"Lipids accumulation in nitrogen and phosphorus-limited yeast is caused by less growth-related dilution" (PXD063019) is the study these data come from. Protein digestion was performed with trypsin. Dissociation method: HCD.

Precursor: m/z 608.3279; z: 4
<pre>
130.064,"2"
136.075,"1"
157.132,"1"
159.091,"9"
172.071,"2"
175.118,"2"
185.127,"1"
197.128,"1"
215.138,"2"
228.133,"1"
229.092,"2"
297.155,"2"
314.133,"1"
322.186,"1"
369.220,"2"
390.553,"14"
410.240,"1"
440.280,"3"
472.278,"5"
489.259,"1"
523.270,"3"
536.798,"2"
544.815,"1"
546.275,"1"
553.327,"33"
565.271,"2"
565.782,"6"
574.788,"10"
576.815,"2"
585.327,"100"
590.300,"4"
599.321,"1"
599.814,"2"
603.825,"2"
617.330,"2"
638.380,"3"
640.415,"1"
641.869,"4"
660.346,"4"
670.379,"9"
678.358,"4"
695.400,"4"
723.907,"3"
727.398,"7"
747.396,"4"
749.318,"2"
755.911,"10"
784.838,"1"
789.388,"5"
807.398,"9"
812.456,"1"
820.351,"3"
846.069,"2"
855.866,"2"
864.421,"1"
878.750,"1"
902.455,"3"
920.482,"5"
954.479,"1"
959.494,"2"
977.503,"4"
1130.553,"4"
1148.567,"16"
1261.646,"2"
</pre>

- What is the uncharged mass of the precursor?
  Using (m/z − 1.00728) × 4, the mass is 2429.282 Da.

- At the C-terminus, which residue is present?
  R, that is, arginine.

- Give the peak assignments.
  y_1 175.118, y_6 640.415, y_8^2+ 472.278, y_9^2+ 536.798, y_10^2+ 585.327, y_10^3+ 390.553, y_11^2+ 641.869, y_12^2+ 670.379, y_13^2+ 727.398, y_14^2+ 755.911, y_15^2+ 812.456, b_5 565.271, b_6 678.358, b_7 807.398, b_8 920.482, b_9 977.503, b_9^2+ 489.259, b_10^2+ 546.275, b_11 1148.567, b_11^2+ 574.788, b_12 1261.646, y_8-CH4SO^2+ 440.280, y_10-CH4SO^2+ 553.327, y_10-NH3^2+ 576.815, y_12-CH4SO^2+ 638.380, y_13-CH4SO^2+ 695.400, y_14-CH4SO^2+ 723.907, y_14-NH3^2+ 747.396, b_6-H2O 660.346, b_7-H2O 789.388, b_9-H2O 959.494, b_11-H2O 1130.553, b_11-H2O^2+ 565.782, a_2 215.138, precursor-H2O^4+ 603.825, int(IA-CO) 157.132, int(GN) 172.071, int(IA) 185.127, int(GNG) 229.092

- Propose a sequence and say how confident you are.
  EIQHGIELGNGIPEM[+15.9949]RPIALAR
Posterior probability: 99%

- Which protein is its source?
  RHTO0S13e00188g1_1 (RHTO0S_13e00188g, A0A061BBH5, Rhodotorula toruloides), residues 228 to 249; number of other genes with the same peptide: 2.

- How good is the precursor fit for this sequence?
  Calculated m/z 608.3285 implies an error of -1.0 ppm.

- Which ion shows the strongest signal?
  The peak at m/z 585.327 comes from y_10^2+, that is, the last 10 residues (PEMRPIALAR), charge 2+.

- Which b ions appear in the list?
  b5, b6, b7, b8, b9, b10, b11 and b12.